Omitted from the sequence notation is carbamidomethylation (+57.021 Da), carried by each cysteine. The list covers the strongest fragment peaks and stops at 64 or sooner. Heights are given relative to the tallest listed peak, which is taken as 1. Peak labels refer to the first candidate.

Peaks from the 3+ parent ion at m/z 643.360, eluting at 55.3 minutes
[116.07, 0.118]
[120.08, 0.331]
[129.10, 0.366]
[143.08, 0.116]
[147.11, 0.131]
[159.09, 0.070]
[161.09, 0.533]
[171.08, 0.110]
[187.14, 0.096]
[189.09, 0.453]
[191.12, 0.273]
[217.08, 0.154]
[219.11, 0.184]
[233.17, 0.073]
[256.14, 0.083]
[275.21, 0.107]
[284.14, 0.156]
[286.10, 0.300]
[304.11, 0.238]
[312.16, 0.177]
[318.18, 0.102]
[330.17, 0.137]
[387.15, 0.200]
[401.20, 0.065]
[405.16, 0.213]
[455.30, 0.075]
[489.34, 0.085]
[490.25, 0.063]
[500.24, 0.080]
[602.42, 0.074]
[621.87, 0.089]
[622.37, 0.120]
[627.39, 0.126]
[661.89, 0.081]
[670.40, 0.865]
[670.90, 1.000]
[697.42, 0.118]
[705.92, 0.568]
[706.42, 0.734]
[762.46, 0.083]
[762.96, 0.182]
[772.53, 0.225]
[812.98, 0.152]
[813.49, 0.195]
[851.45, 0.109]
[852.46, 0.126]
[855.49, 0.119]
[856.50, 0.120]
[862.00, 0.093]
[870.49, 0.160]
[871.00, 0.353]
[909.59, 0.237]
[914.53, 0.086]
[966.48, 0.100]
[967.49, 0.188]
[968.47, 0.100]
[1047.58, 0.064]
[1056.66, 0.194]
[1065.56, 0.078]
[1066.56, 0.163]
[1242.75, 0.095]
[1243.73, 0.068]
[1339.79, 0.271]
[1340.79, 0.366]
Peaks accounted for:
y1+ +K 147.11
y2+ +K 275.21
y4+ +TL 489.34
y5+ +L 602.42
y7+ +GI 772.53
y8+ +H 909.59
y8++ 455.30
y9+ +F 1056.66
y10++ +W 621.87
y11+ +P 1339.79
y11++ 670.40
y12++ +A 705.92
y13++ +I 762.46
y14++ +T 812.98
y15++ +D 870.49
b2+ +TS 189.09
b3+ +D 304.11
b4+ +T 405.16
y1-H2O+ 129.10
b2-H2O+ 171.08
b3-H2O+ 286.10
b4-H2O+ 387.15
b5-H2O+ 500.24
a2+ 161.09
int(DT) 217.08
int(PW-CO) 256.14
int(PW) 284.14
int(DTI-H2O) 312.16
int(DTI) 330.17
int(DTIA) 401.20
immonium F 120.08
immonium W 159.09
y10++ isotope 622.37
y11++ isotope 670.90
y12++ isotope 706.42
y14++ isotope 813.49
y11+ isotope 1340.79
Match: TSDTIAPWFHGILTLKK
Estimated confidence: secure
Modifications: none | Elemental formula: C91H142N22O24 | Intensity explained: 73% | Bond coverage: 13 of 16 | Species: Homo sapiens | Precursor neutral mass: 1927.058 Da | Order taken from the database: T1-S2, G11-I12, T14-L15

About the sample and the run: The sample was prepared from Homo sapiens. Proteins were digested with trypsin. Fragmentation was carried out by HCD.